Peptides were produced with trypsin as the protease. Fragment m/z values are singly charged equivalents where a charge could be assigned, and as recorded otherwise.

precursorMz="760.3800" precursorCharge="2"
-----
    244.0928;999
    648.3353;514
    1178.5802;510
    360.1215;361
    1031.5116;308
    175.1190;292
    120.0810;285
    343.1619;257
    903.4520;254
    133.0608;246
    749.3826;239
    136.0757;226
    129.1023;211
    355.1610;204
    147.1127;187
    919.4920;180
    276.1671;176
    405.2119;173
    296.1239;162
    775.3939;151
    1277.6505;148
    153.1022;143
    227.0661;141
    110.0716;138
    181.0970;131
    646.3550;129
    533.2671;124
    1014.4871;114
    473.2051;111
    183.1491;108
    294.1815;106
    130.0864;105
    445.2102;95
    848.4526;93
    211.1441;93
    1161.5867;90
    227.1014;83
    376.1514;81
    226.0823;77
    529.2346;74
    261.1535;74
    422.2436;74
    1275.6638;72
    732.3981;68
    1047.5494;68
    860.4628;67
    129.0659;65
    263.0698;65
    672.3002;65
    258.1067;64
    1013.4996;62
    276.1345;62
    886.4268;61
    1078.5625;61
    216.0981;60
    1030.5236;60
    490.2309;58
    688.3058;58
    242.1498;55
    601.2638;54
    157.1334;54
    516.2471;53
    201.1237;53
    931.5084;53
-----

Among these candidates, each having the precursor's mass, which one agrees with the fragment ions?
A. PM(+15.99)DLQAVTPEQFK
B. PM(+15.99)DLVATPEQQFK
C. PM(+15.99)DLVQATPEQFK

A

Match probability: 95%
Alternative assignments: P(+15.99)MDLQAVTPEQFK (5%)
Fragment ions (top candidate): 120.0810 (imm(F)); 129.1023 (y1-H2O); 130.0864 (y1-NH3); 147.1127 (y1); 181.0970 (b2-CH4SO); 294.1815 (y2); 296.1239 (b3-CH4SO); 355.1610 (internal PEQ); 360.1215 (b3); 376.1514 (internal M(+15.99)DL); 405.2119 (y3-NH3); 422.2436 (y3); 445.2102 (a4); 473.2051 (b4); 533.2671 (y4-H2O); 601.2638 (b5); 648.3353 (y5); 672.3002 (b6); 749.3826 (y6); 848.4526 (y7); 919.4920 (y8); 1030.5236 (y9-NH3); 1047.5494 (y9); 1275.6638 (y11)